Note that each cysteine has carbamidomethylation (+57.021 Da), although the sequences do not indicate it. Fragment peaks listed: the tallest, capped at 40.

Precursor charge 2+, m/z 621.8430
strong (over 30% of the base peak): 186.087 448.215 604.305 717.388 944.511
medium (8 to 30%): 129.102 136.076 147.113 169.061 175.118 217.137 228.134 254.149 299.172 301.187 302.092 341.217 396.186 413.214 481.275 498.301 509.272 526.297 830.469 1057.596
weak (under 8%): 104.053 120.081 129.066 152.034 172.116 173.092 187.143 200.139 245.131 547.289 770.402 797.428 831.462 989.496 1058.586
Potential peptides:
1. GQLNIIGVGSER, 0.99
PTMs: none
Formula: C52H91N17O18
Share of listed intensity explained: 77%
Observed mass: 1241.671 Da
Order taken from the database: G1-Q2, G9-E11
Fragment assignments:
ion	m/z
b2-NH3	169.06
y1	175.12
b2	186.09
internal-LN-CO	200.14
internal-LN	228.13
b3	299.17
internal-LNI	341.22
b4-NH3	396.19
b4	413.21
y4	448.22
a5	498.30
b5-NH3	509.27
b5	526.30
y5	547.29
y6	604.31
y7	717.39
y8	830.47
y9	944.51
y10	1057.60

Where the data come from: Sample conditions: organism: Liquorilactobacillus hordei; strain: TMW 1.1822; material: whole culture cells; treatment: none (single culture); time: 10 hour; medium: water kefir medium. The protein sample was treated with trypsin for digestion. Spectra from Q Exactive HF, fragmentation method HCD.